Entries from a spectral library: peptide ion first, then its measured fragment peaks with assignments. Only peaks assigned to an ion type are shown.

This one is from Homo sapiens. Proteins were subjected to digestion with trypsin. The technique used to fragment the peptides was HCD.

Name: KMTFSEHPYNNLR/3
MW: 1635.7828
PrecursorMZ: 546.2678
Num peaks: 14
102.056 16 Imm-E
110.072 100 Imm-H
120.081 36 Imm-F
136.076 68 Imm-Y
158.093 8 y1-NH3
175.119 45 y1
181.097 7 b3++
267.110 6 internal-EH
388.706 9 y6++
516.290 14 y4
679.353 20 y5
759.376 7 y6-NH3
776.405 74 y6
913.466 11 y7
How sure: confident

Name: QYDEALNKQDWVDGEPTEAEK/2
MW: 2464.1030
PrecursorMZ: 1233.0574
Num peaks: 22
245.078 6 internal-DE
276.154 5 y2
316.111 7 internal-DEA
347.191 18 y3
399.183 5 internal-PTEA
476.237 9 y4
519.173 7 b4-NH3
590.212 18 b5-NH3
674.333 81 y6
860.395 58 y8
975.418 22 y9
1074.499 8 y10
1087.504 9 y19++
1090.500 7 b9
1188.517 8 b10-NH3
1189.528 8 b10-NH3 13C
1224.049 26 p-H2O++
1224.551 100 p-NH3++
1260.571 6 y11
1375.595 10 y12
1486.635 7 y13-NH3
1588.677 16 b13-NH3
How sure: confident